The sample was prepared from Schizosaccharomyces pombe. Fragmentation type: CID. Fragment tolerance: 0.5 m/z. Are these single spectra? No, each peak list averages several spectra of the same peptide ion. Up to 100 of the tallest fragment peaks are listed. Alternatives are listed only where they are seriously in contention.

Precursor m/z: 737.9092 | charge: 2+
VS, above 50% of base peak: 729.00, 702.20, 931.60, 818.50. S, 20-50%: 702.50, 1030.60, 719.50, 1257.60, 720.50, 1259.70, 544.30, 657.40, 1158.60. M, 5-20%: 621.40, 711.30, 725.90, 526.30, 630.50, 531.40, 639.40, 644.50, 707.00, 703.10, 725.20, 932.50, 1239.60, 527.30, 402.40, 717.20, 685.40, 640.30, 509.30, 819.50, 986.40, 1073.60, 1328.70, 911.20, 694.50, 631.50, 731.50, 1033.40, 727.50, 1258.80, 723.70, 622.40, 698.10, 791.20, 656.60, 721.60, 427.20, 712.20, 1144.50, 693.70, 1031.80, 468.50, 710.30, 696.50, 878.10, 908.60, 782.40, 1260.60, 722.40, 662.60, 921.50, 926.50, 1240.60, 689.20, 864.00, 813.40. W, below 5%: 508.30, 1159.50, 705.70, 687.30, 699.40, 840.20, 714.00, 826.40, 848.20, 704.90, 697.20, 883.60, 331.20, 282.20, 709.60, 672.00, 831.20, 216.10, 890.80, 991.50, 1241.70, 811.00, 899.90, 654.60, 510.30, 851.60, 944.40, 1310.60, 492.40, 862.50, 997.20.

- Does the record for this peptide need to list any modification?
  No, nothing to report.

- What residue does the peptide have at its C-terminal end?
  Lysine, i.e. K.

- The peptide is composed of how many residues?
  Its length is 14 residues.

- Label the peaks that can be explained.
  331.20 y3 +LAK | 402.40 y4 +A | 531.40 y5 +E | 644.50 y6 +I | 731.50 y7 +S | 818.50 y8 +S | 931.60 y9 +I | 1030.60 y10 +V | 1158.60 y11 +Q | 1259.70 y12 +T | 630.50 y12^2 | 216.10 b2 +SQ | 544.30 b5 +TQV | 657.40 b6 +I | 1073.60 b10 | 1257.60 b12 +AL | 1328.70 b13 +A | 621.40 y12-H2O^2 | 685.40 y13-H2O^2 | 427.20 b4-H2O | 526.30 b5-H2O | 639.40 b6-H2O | 813.40 b8-H2O | 926.50 b9-H2O | 1239.60 b12-H2O | 729.00 prec-H2O^2 | 819.50 y8 13C | 932.50 y9 13C | 1159.50 y11 13C | 1260.60 y12 13C

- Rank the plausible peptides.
  SQTQVISSIEALAK
Confidence in the match: confident, 99%
Runners-up: none close